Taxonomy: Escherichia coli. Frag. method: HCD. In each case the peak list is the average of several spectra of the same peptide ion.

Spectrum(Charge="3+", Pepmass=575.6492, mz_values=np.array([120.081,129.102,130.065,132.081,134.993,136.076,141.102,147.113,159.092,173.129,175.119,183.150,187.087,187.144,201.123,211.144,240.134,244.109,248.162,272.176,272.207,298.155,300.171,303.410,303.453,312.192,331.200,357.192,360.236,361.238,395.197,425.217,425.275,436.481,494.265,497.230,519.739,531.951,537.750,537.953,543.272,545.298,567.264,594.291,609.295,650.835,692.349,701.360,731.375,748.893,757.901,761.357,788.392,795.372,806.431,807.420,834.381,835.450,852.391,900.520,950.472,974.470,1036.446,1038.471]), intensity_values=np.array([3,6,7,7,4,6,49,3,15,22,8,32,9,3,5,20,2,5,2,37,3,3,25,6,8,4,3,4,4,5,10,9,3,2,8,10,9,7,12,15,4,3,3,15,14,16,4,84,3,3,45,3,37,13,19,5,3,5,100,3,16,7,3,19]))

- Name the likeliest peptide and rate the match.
  LPITLLGGTRYDSYR
ID confidence: 99%
Runners-up: n/a

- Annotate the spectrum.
  175.119 y1, 425.217 y3, 537.750 y9^2, 594.291 y10^2, 650.835 y11^2, 701.360 y12^2, 757.901 y13^2, 806.431 y14^2, 537.953 y14^3, 211.144 b2, 425.275 b4, 692.349 y12-18^2, 748.893 y13-18^2, 183.150 a2, 312.192 internal PIT, 136.076 imm(Y)